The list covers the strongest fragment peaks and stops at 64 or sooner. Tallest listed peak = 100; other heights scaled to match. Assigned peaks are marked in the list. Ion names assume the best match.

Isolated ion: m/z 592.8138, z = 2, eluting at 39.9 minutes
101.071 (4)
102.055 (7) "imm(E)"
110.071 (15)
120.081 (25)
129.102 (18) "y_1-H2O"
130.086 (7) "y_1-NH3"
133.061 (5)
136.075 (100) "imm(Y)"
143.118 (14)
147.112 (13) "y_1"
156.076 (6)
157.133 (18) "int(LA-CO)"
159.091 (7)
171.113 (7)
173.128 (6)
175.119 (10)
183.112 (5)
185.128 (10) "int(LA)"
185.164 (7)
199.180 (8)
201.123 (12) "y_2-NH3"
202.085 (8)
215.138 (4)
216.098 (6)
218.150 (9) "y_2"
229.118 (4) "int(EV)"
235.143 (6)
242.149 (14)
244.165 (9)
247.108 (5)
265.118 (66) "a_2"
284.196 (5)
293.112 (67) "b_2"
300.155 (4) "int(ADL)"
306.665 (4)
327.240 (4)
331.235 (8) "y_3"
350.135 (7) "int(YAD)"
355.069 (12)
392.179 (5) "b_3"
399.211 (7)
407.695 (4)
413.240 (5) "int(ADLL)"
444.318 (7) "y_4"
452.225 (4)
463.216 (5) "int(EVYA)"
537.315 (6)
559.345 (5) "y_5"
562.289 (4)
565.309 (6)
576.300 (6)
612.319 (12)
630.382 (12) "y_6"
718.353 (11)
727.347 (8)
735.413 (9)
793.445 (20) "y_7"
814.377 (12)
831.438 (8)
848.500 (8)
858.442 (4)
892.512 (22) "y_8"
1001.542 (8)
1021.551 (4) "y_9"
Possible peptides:
* YEVYADLLAK (99%)
PTMs: none | Elemental formula: C56H85N11O17 | Error: +0.5 ppm | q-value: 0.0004 | Observed mass: 1183.613 Da

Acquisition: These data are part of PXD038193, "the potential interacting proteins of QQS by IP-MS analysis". The origin of the sample is Arabidopsis thaliana. Sample details: material: anthers; time: flower stage 12-15; genotype: wild type; extract: anti-FLAG immunoprecipitation. The digesting enzyme was trypsin. These are HCD spectra acquired on LTQ.